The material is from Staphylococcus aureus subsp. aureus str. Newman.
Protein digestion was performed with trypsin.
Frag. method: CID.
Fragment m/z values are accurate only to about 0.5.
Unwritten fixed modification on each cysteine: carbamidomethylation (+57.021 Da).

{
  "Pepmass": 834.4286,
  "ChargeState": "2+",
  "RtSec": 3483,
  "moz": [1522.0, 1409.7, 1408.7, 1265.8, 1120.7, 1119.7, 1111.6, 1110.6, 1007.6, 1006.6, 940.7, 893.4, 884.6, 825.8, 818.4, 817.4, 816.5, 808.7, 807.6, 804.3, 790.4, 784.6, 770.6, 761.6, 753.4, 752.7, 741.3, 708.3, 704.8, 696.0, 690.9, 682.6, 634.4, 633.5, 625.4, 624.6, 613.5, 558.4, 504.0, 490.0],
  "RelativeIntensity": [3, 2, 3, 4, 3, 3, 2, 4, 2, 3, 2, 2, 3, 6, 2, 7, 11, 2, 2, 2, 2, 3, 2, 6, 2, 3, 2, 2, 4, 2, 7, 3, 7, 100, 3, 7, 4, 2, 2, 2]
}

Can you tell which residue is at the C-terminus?
Lysine, i.e. K.

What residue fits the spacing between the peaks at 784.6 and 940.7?
A gap of 156.1 fits arginine (R), residue mass 156.1.

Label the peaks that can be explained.
558.4 [y5], 784.6 [y7], 940.7 [y8], 1265.8 [y11], 633.5 [y11 2+], 690.9 [y12 2+], 884.6 [b7], 1110.6 [b9], 1408.7 [b12], 1522.0 [b13], 1111.6 [b9 iso1], 1409.7 [b12 iso1]

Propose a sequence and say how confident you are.
1. WTDPNNRPEQGLLK, probability 0.99

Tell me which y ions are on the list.
y5, y7, y8, y11 and y12.

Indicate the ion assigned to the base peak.
m/z 633.5 represents y11 2+, namely the last 11 residues (PNNRPEQGLLK), charge 2+.

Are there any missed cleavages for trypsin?
No.

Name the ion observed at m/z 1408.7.
You are looking at b12 at m/z 1408.7, which corresponds to the first 12 residues (WTDPNNRPEQGL), charge 1+.